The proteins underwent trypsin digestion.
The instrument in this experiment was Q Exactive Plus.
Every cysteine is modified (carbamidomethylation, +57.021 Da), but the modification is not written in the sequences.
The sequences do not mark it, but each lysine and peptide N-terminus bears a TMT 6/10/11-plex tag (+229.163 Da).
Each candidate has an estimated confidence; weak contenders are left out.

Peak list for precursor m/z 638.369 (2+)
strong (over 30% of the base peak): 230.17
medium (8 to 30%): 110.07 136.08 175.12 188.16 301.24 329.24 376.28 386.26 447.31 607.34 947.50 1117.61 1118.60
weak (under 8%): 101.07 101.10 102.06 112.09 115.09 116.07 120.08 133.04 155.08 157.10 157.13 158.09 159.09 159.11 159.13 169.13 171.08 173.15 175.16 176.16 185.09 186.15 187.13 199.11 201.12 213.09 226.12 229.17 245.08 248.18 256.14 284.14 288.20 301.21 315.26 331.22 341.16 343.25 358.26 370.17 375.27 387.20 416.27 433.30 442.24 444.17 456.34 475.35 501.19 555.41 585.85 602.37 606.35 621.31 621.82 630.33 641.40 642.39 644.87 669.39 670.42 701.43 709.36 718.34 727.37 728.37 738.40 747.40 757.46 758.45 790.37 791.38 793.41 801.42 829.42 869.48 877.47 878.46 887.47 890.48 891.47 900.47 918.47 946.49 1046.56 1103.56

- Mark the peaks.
  y1 +K (376.28); y2 +A (447.31); y3 +C (607.34); y5 +PW (890.48); y6 +G (947.50); b1 +V (329.24); b2 +G (386.26); b4 +PW (669.39); b5 +C (829.42); a1 (301.24); a2 (358.26); a4 (641.40); int(GPW) (341.16); int(PWC) (444.17); int(GPWC) (501.19); C(cam) immonium (133.04); W immonium (159.09); whole tag (230.17)

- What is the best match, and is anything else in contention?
  VGPWCAK
Chance of being right: 0.99

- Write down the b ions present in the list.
  b1, b2, b4 and b5.